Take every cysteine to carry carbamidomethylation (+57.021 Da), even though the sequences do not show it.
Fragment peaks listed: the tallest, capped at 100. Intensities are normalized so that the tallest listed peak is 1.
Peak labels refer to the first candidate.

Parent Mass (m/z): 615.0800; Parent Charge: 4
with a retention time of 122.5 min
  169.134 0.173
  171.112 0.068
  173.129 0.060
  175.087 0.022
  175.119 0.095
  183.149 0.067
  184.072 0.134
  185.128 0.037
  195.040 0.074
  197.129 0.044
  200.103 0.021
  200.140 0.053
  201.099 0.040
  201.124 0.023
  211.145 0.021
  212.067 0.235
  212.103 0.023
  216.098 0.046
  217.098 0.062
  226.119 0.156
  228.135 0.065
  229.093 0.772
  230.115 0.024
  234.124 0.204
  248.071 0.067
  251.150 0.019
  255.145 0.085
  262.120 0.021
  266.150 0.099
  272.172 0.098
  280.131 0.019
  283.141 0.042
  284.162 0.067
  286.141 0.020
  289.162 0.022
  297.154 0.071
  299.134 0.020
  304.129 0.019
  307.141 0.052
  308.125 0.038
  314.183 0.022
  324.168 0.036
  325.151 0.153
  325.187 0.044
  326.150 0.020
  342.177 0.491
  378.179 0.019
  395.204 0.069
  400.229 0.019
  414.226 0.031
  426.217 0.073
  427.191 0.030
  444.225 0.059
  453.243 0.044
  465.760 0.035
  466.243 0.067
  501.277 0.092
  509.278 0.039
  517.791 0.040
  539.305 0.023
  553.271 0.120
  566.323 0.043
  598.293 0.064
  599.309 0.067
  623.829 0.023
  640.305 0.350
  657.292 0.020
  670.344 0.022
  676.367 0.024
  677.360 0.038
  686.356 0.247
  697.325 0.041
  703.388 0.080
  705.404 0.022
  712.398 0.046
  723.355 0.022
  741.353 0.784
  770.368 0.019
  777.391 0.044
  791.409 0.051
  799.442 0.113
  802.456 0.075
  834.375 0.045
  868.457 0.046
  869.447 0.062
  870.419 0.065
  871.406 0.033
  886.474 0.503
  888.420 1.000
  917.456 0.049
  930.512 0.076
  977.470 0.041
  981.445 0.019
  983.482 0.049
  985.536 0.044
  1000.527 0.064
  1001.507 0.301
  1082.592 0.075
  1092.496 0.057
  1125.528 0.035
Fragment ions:
ion	m/z
y1+ +R	175.119
y2+ +P	272.172
y3+ +Q	400.229
y4+ +T	501.277
y6+ +AN	686.356
y7+ +L	799.442
y8+ +S	886.474
y9+ +V	985.536
y10+ +P	1082.592
b2+ +PQ	226.119
b3+ +V	325.187
b4+ +Q	453.243
b5+ +L	566.323
b6+ +H	703.388
b7+ +V	802.456
b8+ +Q	930.512
b8++	465.760
b9++ +S	509.278
b11++ +QT	623.829
y2-NH3+	255.145
y5-NH3+	598.293
y8-H2O+	868.457
y8-NH3+	869.447
b9-NH3+	1000.527
internal-PVS-H2O	266.150
internal-PVS	284.162
Peptide: PQVQLHVQSQTQPVSLANTQPR at M+1 - 85% or another sequence or form - 15%
Modifications: none
Elemental formula: C105H174N34O34
Intensity explained: 25%
Cleavages seen: 18 of 21
Organism: Homo sapiens
Order taken from the database: P1-Q2, Q10-T11, A17-N18

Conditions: This sample is of Homo sapiens origin. Experimental condition: material: eutopic endometrial stromal cells; method: SILAC spike-in standard, Q Exactive LC-MS/MS. The peptides result from digestion with trypsin. Fragmentation technique: HCD.